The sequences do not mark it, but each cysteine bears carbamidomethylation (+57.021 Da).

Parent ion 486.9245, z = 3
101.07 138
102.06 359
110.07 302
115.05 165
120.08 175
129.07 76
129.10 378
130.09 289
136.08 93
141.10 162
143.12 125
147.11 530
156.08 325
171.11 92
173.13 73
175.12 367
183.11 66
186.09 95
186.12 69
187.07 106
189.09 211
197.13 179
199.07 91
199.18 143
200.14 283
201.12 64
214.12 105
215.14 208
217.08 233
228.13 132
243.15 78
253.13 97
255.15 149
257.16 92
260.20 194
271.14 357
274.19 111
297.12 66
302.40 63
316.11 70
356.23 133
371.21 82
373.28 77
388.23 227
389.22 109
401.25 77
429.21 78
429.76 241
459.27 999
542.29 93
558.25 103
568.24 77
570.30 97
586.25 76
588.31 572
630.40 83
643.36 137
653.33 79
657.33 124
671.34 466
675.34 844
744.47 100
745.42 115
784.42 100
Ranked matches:
1. IK(+114.04)GEELSEANVR 0.99
Mods: a diglycine remnant of ubiquitin on K2
Monoisotopic mass: 1457.7474 Da
Precursor error: +2.9 ppm
Cleavages seen: 9 of 11
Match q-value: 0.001
Organism: Homo sapiens
Observed mass: 1457.752 Da
Order not shown by the fragments: I1-K2, G3-E4
Peak annotations: 102.06: imm(E); 175.12: y1; 257.16: y2-NH3; 274.19: y2; 316.11: internal GEE; 356.23: b2; 371.21: y3-NH3; 388.23: y3; 429.21: internal K(+114.04)GE; 459.27: y4; 542.29: b4; 558.25: internal K(+114.04)GEE; 570.30: y5-H2O; 588.31: y5; 653.33: b5-H2O; 657.33: y6-H2O; 671.34: b5; 675.34: y6; 784.42: b6

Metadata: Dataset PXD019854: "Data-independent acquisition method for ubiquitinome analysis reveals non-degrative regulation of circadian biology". The sample comes from Homo sapiens. Recorded for this sample: strain: U2OS; material: cells; treatment: MG132 (proteasome inhibitor); dose: 10 µM; time: 4 h; medium: DMEM with 10% fetal bovine serum; extract: diGly (K-ε-GG) antibody enrichment; fraction: pool P2. Digestion of the proteins employed trypsin. Fragment spectra were generated by HCD and measured on Q Exactive.